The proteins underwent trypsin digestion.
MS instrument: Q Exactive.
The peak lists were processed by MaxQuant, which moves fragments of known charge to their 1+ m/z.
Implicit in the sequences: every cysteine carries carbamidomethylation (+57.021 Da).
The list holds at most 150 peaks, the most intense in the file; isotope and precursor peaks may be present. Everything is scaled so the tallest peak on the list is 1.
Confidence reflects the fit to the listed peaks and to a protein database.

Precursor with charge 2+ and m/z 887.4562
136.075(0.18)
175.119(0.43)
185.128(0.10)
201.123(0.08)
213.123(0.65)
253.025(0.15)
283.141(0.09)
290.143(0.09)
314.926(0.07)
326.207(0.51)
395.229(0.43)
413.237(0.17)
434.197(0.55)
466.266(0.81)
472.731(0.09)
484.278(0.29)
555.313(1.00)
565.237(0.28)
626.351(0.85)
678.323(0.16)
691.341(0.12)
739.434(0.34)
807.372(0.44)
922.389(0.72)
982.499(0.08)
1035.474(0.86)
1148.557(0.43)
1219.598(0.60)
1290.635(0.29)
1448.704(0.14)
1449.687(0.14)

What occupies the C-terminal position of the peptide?
Arginine (R).

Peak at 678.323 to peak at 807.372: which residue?
Observed difference: 129.049. Matching residue: glutamate (E). Residue mass: 129.043.

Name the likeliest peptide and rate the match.
[Acetyl]-AVLSAAALLDELMGSDR, 99%

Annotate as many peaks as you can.
y1 at 175.119, a2 at 185.128, int. LS at 201.123, b2 at 213.123, y2 at 290.143, b3 at 326.207, b4-H2O at 395.229, b4 at 413.237, y4 at 434.197, b5-H2O at 466.266, b5 at 484.278, b6 at 555.313, y5 at 565.237, b7 at 626.351, y6 at 678.323, b8 at 739.434, y7 at 807.372, y8 at 922.389, y9 at 1035.474, y10 at 1148.557, y11 at 1219.598, y12 at 1290.635, y14 at 1448.704